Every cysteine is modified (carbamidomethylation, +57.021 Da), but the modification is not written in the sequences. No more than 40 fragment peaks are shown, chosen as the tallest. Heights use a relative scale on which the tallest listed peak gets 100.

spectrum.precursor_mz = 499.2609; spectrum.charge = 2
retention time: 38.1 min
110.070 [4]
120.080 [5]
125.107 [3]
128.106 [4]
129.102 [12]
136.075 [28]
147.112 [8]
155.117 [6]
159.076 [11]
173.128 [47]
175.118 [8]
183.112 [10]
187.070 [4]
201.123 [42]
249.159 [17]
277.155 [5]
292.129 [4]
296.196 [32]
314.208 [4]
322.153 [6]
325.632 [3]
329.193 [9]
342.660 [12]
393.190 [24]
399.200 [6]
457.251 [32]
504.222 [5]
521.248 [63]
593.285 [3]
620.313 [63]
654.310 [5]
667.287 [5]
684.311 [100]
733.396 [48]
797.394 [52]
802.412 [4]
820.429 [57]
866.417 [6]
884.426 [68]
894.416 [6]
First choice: LSLYQAM(+15.99)R
Reliability: confident
Elemental formula: C43H72N12O13S
Calculated mass: 996.5063 Da
Precursor error: +1.0 ppm
Matched intensity: 90%
Bond coverage: 7 of 7
Protein: Epiplakin (EPPK1, P58107)
Species: Homo sapiens
Neutral mass: 996.507 Da
Order not shown by the fragments: none
Peak assignments:
- 175.118: y(1)
- 322.153: y(2)
- 393.190: y(3)
- 521.248: y(4)
- 684.311: y(5)
- 342.660: y(5)++
- 797.394: y(6)
- 399.200: y(6)++
- 884.426: y(7)
- 201.123: b(2)
- 314.208: b(3)
- 329.193: y(3)-CH4SO
- 457.251: y(4)-CH4SO
- 504.222: y(4)-NH3
- 620.313: y(5)-CH4SO
- 667.287: y(5)-NH3
- 733.396: y(6)-CH4SO
- 820.429: y(7)-CH4SO
- 866.417: y(7)-H2O
- 183.112: b(2)-H2O
- 296.196: b(3)-H2O
- 173.128: a(2)
- 249.159: int. LY-CO
- 277.155: int. LY
- 292.129: int. YQ
- 136.075: imm(Y)

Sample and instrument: Organism(s): Homo sapiens. The proteins underwent trypsin digestion. Method used for fragmentation: HCD.